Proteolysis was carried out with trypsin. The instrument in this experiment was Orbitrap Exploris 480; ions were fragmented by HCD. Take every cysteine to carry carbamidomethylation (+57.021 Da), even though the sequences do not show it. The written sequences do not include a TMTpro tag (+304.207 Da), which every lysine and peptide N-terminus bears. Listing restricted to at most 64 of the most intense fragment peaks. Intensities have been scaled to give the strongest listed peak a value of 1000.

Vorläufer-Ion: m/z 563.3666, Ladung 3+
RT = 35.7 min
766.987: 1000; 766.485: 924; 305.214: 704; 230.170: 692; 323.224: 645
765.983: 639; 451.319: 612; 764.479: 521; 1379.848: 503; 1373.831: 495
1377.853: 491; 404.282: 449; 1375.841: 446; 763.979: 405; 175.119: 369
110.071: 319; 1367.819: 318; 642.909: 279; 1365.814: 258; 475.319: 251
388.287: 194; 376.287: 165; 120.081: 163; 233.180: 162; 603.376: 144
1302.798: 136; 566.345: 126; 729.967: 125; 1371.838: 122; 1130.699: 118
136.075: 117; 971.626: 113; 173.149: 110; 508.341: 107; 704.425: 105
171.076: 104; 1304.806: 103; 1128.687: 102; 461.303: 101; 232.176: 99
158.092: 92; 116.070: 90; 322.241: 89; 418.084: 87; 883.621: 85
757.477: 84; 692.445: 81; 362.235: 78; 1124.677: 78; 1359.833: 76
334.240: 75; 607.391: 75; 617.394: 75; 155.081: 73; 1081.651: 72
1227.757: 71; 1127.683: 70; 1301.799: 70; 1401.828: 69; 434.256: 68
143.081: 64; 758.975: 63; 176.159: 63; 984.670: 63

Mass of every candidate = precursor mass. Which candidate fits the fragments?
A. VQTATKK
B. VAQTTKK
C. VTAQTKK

B (VAQTTKK). Totals of matched b and y ions: 6 for A, 9 for B and 6 for C.

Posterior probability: 0.99
Peak annotations:
cleaved tag 305.214
a1 376.287
b1 404.282
y1 451.319
b2 475.319
b3 603.376
y5²⁺ 607.391
y6²⁺ 642.909
b4 704.425
y2 883.621
y3 984.670